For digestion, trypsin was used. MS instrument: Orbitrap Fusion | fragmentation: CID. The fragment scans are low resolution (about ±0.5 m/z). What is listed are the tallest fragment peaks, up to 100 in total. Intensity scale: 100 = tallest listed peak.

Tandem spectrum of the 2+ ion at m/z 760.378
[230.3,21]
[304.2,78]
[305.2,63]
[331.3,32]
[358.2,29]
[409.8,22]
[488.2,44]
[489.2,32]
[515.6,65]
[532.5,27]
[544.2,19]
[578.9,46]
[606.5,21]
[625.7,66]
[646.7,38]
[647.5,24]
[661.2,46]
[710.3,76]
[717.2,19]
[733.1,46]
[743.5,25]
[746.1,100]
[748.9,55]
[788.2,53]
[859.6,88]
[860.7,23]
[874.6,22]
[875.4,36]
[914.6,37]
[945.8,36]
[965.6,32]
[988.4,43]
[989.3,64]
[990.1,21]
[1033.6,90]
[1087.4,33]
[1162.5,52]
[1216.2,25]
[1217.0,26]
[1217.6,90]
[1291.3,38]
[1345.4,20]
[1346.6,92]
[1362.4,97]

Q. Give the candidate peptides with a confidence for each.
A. (+229.16)-EESAAAAEVEER
Probability: 0.99
Could also be: nothing close

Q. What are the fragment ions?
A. 304.2: y2; 532.5: y4; 661.2: y5; 874.6: y8; 488.2: b2; 717.2: b5; 788.2: b6; 859.6: b7; 988.4: b8; 1087.4: b9; 1345.4: b11; 331.3: a1; 860.7: b7 isotope

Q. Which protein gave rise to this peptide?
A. DNA-binding protein H-NS (hns, P0ACG0), residues 43 to 54.

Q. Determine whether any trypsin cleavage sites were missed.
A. No missed cleavages.

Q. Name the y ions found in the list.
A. y2, y4, y5 and y8.